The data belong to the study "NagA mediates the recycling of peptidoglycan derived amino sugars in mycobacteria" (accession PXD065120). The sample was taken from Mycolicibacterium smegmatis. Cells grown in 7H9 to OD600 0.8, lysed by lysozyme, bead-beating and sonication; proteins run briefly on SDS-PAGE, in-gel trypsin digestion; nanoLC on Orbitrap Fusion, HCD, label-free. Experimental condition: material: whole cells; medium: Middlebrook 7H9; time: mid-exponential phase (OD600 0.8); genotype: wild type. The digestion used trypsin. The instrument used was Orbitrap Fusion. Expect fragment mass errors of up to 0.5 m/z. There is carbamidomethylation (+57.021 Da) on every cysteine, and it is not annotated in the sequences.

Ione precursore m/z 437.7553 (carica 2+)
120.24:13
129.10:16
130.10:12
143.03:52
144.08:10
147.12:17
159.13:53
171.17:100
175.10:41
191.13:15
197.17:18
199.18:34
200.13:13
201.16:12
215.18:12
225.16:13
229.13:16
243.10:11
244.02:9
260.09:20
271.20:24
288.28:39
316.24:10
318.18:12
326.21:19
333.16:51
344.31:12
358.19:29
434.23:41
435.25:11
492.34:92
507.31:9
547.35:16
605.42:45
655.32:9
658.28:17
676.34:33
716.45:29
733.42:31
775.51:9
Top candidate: VVELTWK 99%
PTMs: none
Monoisotopic mass: 873.4960 Da
Bond coverage: 6 of 6
Order taken from the database: none
Explained peaks: 147.12 = y1, 333.16 = y2, 434.23 = y3, 547.35 = y4, 676.34 = y5, 775.51 = y6, 199.18 = b2, 129.10 = y1-H2O, 316.24 = y2-NH3, 171.17 = a2, 159.13 = imm(W), 435.25 = y3 M+1